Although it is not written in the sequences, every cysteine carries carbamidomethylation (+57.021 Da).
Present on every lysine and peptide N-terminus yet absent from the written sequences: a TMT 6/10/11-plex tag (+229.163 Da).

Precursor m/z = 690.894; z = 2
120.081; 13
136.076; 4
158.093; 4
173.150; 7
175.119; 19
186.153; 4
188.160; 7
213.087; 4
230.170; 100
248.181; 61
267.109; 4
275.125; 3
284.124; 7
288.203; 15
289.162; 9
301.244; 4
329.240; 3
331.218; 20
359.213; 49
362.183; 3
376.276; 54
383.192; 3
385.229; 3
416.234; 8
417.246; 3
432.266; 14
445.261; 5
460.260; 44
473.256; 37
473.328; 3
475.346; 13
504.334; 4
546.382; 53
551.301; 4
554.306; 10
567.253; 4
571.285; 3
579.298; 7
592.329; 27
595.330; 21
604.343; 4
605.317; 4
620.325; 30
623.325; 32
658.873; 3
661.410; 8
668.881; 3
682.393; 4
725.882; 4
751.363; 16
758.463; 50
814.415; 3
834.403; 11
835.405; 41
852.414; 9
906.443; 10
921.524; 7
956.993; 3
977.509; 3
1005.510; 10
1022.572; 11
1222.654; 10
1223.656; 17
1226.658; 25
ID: ETYPDAVK
Conf.: 99%
Modified residues: only the fixed ones | Formula: C57[13C]8H103N11[15N]2O19 | Theoretical neutral mass: 1379.7702 Da | Bond coverage: 7 of 7 | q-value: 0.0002 | Residues whose order the peaks leave open: none
What each peak is:
230.170  cleaved tag
376.276  y1
546.382  y3
758.463  y5
359.213  b1
460.260  b2
835.405  b5
623.325  b3
595.330  a3
331.218  a1
432.266  a2
475.346  y2
1022.572  y7
906.443  b6
1005.510  b7
661.410  y4
921.524  y6
284.124  int PDA
136.076  imm. Y
213.087  int PD
605.317  b3-H2O
383.192  int PDAV
977.509  a7

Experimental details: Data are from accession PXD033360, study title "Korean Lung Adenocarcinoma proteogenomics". organism=Homo sapiens. The sample: material: lung tissue; clinical group: never-smoker lung adenocarcinoma without EGFR or ALK alteration; extract: tryptic peptides, high-pH reversed-phase fraction, global proteome; fraction: 1. Proteins were proteolysed with trypsin. Tandem mass spectra were obtained on Q Exactive by means of HCD fragmentation.